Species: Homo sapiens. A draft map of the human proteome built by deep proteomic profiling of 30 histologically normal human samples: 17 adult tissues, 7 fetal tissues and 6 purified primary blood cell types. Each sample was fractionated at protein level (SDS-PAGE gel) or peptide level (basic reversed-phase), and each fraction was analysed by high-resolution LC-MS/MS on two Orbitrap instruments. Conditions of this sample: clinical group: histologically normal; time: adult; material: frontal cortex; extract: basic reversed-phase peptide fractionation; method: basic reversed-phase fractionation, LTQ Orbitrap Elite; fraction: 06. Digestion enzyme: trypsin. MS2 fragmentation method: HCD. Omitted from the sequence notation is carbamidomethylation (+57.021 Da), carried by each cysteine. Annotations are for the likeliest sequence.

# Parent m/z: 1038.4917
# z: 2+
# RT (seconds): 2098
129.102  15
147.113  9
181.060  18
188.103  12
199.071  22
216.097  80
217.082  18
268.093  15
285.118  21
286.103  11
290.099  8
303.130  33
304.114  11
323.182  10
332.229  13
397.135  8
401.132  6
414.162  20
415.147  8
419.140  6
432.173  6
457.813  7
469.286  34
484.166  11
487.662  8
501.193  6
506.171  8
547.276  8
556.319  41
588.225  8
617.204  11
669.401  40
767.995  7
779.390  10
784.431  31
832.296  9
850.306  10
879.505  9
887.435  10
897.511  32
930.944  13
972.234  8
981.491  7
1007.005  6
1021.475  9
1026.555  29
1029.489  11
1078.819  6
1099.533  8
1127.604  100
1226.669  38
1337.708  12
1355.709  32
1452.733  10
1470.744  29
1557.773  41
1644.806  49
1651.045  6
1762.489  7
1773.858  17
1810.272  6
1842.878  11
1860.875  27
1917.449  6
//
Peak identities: y1 +K at 147.113, y3 +GK at 332.229, y4 +H at 469.286, y5 +S at 556.319, y6 +L at 669.401, y7 +D at 784.431, y8 +L at 897.511, y9 +E at 1026.555, y10 +T at 1127.604, y11 +V at 1226.669, y12 +E at 1355.709, y13 +D at 1470.744, y14 +S at 1557.773, y14(2+) at 779.390, y15 +S at 1644.806, y16 +E at 1773.858, y16(2+) at 887.435, y17 +S at 1860.875, y17(2+) at 930.944, b2 +SQ at 216.097, b3 +S at 303.130, b4 +E at 432.173, b8 at 850.306, y1-H2O at 129.102, y8-H2O at 879.505, y12-H2O at 1337.708, y13-H2O at 1452.733, y17-H2O at 1842.878, b2-NH3 at 199.071, b3-H2O at 285.118, b3-NH3 at 286.103, b4-H2O at 414.162, b4-NH3 at 415.147, b5-H2O at 501.193, b6-H2O at 588.225, b8-H2O at 832.296, a2 at 188.103, parent-H2O(2+) at 1029.489, int(SE) at 217.082, int(SSD) at 290.099, int(SES) at 304.114, int(HGK) at 323.182, int(ESSD) at 419.140
Sequence: SQSESSDEVTELDLSHGKK [very strong]
Modified residues: none; Error: +1.6 ppm; Matched intensity: 84%; Protein: C2 domain-containing protein 5 (C2CD5, Q86YS7); Organism: Homo sapiens; Precursor neutral mass: 2074.969 Da; Order taken from the database: S1-Q2, G17-K18